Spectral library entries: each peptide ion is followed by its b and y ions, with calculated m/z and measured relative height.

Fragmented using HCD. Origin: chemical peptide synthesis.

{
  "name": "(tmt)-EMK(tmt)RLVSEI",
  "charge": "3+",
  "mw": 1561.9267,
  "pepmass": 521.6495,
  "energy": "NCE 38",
  "ms2": [[132.1019, 1.00, "y(1)"], [348.1765, 0.17, "y(3)"], [359.2128, 0.67, "b(1)"], [424.2592, 1.00, "b(3) 2+"], [502.3098, 0.33, "b(4) 2+"], [537.3477, 0.33, "y(7) 2+"], [602.8679, 0.67, "y(8) 2+"], [651.9020, 0.17, "b(7) 2+"], [716.4301, 0.33, "y(6)"]]
}

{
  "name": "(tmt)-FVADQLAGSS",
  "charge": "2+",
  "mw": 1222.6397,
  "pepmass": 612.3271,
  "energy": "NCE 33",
  "ms2": [[106.0499, 0.03, "y(1)"], [193.0819, 0.10, "y(2)"], [250.1034, 0.03, "y(3)"], [321.1405, 0.02, "y(4)"], [377.2386, 0.04, "b(1)"], [476.3070, 0.14, "b(2)"], [547.3442, 0.17, "b(3)"], [662.3711, 0.31, "b(4)"], [790.4297, 1.00, "b(5)"], [903.5137, 0.22, "b(6)"], [974.5508, 0.15, "b(7)"], [1031.5723, 0.07, "b(8)"]]
}

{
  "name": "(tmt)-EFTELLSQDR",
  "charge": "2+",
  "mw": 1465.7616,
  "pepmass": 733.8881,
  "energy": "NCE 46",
  "ms2": [[175.1190, 1.00, "y(1)"], [290.1459, 0.10, "y(2)"], [359.2128, 0.66, "b(1)"], [418.2045, 0.06, "y(3)"], [505.2365, 0.10, "y(4)"], [506.2812, 0.29, "b(2)"], [607.3289, 0.36, "b(3)"], [618.3206, 0.07, "y(5)"], [731.4046, 0.11, "y(6)"], [736.3715, 0.95, "b(4)"], [849.4556, 0.20, "b(5)"], [860.4472, 0.04, "y(7)"], [961.4949, 0.05, "y(8)"], [962.5396, 0.04, "b(6)"], [1108.5634, 0.07, "y(9)"], [1292.6571, 0.03, "b(9)"]]
}